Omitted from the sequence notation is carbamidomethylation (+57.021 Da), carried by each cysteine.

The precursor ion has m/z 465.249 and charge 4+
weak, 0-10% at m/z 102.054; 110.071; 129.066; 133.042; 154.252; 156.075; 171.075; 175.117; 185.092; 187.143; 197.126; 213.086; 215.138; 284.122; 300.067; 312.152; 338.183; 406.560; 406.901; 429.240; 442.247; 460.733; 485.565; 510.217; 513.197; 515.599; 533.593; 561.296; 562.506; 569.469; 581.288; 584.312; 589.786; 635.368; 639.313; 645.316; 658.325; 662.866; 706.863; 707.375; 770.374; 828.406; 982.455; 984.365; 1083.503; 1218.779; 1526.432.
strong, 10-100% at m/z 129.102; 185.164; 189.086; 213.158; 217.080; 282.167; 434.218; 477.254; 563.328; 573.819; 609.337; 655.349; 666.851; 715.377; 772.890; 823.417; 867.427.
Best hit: VLTDPDAPSRKDPKYR
How sure: firm
Modified residues: none; Intensity explained: 77%; Bond coverage: 9 of 15; Precursor neutral mass: 1856.967 Da; Order not fixed by the main ion series: V1-L2, P8-D12, P13-K14
Marked peaks:
715.38	y12^2
477.25	y12^3
282.17	y4^2
185.16	a2
609.34	y10^2
563.33	y4
666.85	y11^2
573.82	y9^2
772.89	y13^2
213.16	b2
217.08	TD internal
189.09	TD-CO internal
823.42	y14^2
213.09	DP internal
584.31	PSRKD internal
515.60	y13^3
338.18	y2
215.14	LT internal
185.09	PS internal
187.14	LT-CO internal
284.12	PDA internal
406.56	y10^3
706.86	y12-NH3^2
197.13	LT-H2O internal
175.12	y1

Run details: Sample origin: Homo sapiens. Fragmentation method: HCD.